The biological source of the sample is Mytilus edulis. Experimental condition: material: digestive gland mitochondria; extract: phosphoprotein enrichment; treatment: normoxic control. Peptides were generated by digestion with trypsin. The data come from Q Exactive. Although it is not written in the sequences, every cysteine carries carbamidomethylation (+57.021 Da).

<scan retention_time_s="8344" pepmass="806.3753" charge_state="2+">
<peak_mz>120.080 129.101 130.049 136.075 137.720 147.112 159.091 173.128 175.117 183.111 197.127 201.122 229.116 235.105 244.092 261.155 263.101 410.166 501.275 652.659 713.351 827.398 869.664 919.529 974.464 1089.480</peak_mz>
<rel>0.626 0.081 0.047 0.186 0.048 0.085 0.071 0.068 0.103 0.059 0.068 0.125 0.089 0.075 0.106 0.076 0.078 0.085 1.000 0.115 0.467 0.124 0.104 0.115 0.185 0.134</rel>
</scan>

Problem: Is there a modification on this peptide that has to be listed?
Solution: No, nothing to report.

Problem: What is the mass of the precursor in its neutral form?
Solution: (m/z − 1.00728) × 2 = 1610.736 Da.

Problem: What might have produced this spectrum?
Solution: IDFFDFNPDPTQR
Confidence: 99%

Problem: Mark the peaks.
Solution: 120.080: imm F, 175.117: y1, 201.122: a2, 229.116: b2, 235.105: int(DF-CO), 263.101: int(DF), 410.166: int(DFF), 501.275: y4, 713.351: y6, 827.398: y7, 974.464: y8, 1089.480: y9

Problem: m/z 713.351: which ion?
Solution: Ion: y6. m/z: 713.351. Corresponds to the last 6 residues (PDPTQR), charge 1+.

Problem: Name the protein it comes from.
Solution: SLC5A6 (MEDL_16190, A0A8S3R338), residues 226 to 238 (shared; other genes: 1).